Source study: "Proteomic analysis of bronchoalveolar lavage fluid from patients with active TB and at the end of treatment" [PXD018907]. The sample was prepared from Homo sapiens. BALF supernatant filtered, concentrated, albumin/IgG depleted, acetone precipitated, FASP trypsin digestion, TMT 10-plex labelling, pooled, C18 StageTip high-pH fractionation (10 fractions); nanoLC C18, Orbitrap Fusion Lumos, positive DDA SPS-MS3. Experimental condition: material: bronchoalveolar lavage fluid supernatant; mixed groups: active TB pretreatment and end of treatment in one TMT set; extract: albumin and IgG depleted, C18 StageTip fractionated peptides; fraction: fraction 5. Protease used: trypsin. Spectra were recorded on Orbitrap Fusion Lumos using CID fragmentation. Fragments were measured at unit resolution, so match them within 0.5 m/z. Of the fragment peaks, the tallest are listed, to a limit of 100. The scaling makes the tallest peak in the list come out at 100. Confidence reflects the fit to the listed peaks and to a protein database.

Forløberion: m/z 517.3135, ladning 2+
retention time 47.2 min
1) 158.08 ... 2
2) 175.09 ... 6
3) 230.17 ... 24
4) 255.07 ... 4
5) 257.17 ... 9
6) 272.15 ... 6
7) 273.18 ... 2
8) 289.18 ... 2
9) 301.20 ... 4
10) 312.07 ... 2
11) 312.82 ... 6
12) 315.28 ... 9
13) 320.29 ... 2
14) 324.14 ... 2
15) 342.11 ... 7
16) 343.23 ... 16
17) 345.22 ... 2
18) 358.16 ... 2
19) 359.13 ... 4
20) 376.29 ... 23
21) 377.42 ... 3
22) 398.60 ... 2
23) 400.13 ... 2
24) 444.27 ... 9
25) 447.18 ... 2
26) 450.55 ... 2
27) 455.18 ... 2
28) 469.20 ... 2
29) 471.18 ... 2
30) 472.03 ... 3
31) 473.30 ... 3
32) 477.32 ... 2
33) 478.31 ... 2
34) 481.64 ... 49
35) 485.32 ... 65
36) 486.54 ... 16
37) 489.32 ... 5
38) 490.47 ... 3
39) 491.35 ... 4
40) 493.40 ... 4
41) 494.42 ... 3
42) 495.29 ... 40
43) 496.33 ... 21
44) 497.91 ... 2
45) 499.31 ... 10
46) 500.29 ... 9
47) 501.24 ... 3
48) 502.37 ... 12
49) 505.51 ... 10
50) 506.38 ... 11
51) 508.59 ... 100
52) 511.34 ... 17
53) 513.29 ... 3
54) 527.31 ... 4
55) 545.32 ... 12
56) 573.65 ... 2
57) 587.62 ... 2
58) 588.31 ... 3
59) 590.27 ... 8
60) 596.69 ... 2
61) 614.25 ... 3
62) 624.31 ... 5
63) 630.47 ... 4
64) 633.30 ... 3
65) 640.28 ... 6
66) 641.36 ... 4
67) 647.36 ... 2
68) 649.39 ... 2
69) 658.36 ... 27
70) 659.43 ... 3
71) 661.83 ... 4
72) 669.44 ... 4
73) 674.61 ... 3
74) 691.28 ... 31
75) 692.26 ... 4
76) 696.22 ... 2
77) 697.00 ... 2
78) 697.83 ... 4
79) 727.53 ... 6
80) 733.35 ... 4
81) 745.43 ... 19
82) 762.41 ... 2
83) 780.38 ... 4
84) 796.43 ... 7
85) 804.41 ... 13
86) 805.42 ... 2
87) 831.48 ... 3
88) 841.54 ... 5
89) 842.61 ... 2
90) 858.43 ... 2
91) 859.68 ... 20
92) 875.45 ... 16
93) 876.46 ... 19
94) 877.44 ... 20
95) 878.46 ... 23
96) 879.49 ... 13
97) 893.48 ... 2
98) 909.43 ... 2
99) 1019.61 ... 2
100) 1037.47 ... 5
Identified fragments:
y1	175.09
y2	289.18
y3	376.29
y4	489.32
y5	590.27
y6	691.28
b1	343.23
b2	444.27
b3	545.32
b4	658.36
b5	745.43
y2-NH3	272.15
y3-NH3	359.13
y4-H2O	471.18
b3-H2O	527.31
b5-H2O	727.53
b6-H2O	841.54
a1	315.28
a6	831.48
parent-H2O(2+)	508.59
y3 M+1	377.42
b4 M+1	659.43
y6 M+1	692.26
b6-H2O M+1	842.61
Call: [+229.1629]-LTTLSNR
Assignment confidence: 99%
Formula: C41[13C]4H81N12[15N]O14 | Precursor mass error: -0.6 ppm | Explained intensity: 35% | Measured neutral mass: 1032.612 Da | Peptide ends: one end was not made by the enzyme